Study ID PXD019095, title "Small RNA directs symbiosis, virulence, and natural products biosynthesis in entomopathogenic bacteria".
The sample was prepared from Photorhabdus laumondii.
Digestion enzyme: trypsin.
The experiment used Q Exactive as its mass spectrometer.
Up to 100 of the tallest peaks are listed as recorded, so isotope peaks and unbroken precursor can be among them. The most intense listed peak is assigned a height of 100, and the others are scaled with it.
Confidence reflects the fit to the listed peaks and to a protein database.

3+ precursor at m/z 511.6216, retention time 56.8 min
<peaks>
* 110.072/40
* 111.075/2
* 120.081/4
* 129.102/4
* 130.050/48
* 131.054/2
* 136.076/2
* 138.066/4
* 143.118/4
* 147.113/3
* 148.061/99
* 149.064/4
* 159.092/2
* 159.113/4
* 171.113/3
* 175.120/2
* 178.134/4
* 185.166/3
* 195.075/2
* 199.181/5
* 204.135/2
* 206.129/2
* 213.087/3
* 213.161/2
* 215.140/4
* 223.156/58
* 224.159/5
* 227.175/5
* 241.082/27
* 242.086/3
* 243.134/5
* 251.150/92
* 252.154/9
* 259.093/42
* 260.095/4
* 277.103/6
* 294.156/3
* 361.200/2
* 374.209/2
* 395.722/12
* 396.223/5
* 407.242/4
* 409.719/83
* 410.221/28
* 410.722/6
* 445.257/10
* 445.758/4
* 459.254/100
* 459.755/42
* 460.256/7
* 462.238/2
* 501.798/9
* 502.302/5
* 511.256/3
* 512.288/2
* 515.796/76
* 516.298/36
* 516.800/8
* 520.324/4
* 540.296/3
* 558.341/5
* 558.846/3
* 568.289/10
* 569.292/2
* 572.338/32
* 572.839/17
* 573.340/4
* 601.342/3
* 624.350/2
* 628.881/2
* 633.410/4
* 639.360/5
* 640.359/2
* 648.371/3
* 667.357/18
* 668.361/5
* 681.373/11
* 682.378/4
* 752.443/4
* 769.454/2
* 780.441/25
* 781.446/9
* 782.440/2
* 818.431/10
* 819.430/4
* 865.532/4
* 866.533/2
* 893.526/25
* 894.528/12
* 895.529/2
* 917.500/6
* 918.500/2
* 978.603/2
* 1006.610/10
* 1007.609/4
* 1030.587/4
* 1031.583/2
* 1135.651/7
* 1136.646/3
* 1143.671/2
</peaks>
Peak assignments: 148.061 (y1); 277.103 (y2); 251.150 (b2); 624.350 (b5); 681.373 (b6); 818.431 (b7); 409.719 (b7^2); 917.500 (b8); 459.254 (b8^2); 1030.587 (b9); 515.796 (b9^2); 1143.671 (b10); 572.338 (b10^2); 628.881 (b11^2); 130.050 (y1-H2O); 259.093 (y2-H2O); 223.156 (a2); 143.118 (int(IG-CO)); 171.113 (int(IG)); 185.166 (int(VI-CO)); 199.181 (int(IL-CO)); 213.161 (int(VI)); 215.140 (int(LE-CO)); 227.175 (int(IL)); 243.134 (int(LE)); 294.156 (int(GHV)); 374.209 (int(LPY)); 407.242 (int(IGHV)); 568.289 (int(PYIGH)); 667.357 (int(PYIGHV)); 110.072 (imm H); 136.076 (imm Y); 111.075 (imm H+i); 131.054 (y1-H2O+i); 149.064 (y1+i); 224.159 (a2+i); 252.154 (b2+i); 260.095 (y2-H2O+i); 410.221 (b7^2+i); 410.722 (b7^2+2i); 459.755 (b8^2+i); 460.256 (b8^2+2i); 516.298 (b9^2+i); 516.800 (b9^2+2i); 569.292 (int(PYIGH)+i); 572.839 (b10^2+i); 573.340 (b10^2+2i); 668.361 (int(PYIGHV)+i); 682.378 (b6+i); 819.430 (b7+i); 918.500 (b8+i); 1031.583 (b9+i)
Rank 1: HLPYIGHVILLEE - confident
PTMs: none; Precursor mass error: +2.0 ppm; Bond coverage: 9 of 12; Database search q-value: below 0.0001; Protein's organism: Photorhabdus laumondii